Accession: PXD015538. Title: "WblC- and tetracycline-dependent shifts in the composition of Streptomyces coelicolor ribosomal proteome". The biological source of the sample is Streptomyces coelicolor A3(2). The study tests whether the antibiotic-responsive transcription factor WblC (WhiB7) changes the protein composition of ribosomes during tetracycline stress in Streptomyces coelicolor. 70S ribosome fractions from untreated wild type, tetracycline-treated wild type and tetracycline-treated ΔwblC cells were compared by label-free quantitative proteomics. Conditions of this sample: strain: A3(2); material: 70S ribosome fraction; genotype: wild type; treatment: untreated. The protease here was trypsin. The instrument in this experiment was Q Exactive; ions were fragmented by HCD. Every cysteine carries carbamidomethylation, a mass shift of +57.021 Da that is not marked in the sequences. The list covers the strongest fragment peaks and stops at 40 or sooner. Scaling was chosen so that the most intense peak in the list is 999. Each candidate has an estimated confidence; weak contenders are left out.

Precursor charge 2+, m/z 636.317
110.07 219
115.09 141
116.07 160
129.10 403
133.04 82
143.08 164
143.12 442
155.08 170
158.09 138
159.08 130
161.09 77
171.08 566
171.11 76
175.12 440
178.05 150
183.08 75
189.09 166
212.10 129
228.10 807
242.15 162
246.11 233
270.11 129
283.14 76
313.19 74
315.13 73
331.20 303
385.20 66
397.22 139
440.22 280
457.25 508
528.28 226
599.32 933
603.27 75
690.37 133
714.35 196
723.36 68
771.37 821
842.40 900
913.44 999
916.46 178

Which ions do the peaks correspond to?
y1+ (175.12) | y5+ (457.25) | y6+ (528.28) | y7+ (599.32) | y8+ (714.35) | y9+ (771.37) | y10+ (842.40) | y11+ (913.44) | b2+ (189.09) | b3+ (246.11) | y1-NH3+ (158.09) | y5-NH3+ (440.22) | b2-H2O+ (171.08) | b3-H2O+ (228.10) | a2+ (161.09) | internal-AA-CO (115.09) | internal-AA (143.08) | internal-GI-CO (143.12) | internal-PG (155.08) | internal-TG (159.08) | internal-GI (171.11) | internal-PGG (212.10) | internal-GIA (242.15) | internal-APGG (283.14) | internal-GIAA (313.19) | internal-AAGD (315.13)

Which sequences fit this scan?
STGIAAGDAAPGGAR, 99%